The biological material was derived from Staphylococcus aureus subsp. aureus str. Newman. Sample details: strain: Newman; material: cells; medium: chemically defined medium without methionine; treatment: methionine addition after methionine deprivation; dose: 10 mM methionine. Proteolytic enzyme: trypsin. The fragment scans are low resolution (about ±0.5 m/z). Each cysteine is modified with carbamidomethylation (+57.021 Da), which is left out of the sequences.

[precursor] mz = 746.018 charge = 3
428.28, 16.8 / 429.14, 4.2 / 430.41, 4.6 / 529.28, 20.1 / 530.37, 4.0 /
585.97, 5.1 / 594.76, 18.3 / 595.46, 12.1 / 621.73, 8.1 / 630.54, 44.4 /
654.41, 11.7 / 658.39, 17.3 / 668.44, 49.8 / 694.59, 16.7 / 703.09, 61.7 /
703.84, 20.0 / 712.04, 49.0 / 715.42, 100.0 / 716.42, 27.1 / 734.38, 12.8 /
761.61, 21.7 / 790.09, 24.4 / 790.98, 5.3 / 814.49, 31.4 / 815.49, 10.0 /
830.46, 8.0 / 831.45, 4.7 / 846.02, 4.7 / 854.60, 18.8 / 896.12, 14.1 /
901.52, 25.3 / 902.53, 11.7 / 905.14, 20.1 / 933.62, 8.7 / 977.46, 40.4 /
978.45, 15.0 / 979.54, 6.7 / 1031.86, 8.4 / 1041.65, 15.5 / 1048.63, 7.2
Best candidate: FMHHYNFPNFSVGETGPVR (0.99)
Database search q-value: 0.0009
Organism: Staphylococcus aureus
Precursor neutral mass: 2235.032 Da
Fragment annotation: {"715.42": "y7", "703.09": "b11-H2O 2+", "668.44": "b10 2+", "712.04": "b11 2+", "630.54": "y12 2+", "977.46": "b7", "814.49": "y8", "901.52": "y9", "790.09": "b13 2+", "761.61": "b12 2+", "905.14": "b15 2+", "529.28": "y5", "703.84": "y13 2+", "854.60": "b14 2+", "594.76": "b9 2+", "658.39": "y6", "428.28": "y4", "978.45": "b7 iso1", "896.12": "b15-H2O 2+", "902.53": "y9 iso1", "815.49": "y8 iso1", "933.62": "b16 2+", "1031.86": "b18 2+", "830.46": "b6", "1048.63": "y10", "585.97": "b9-H2O 2+", "831.45": "b6 iso1", "429.14": "y4 iso1", "530.37": "y5 iso1"}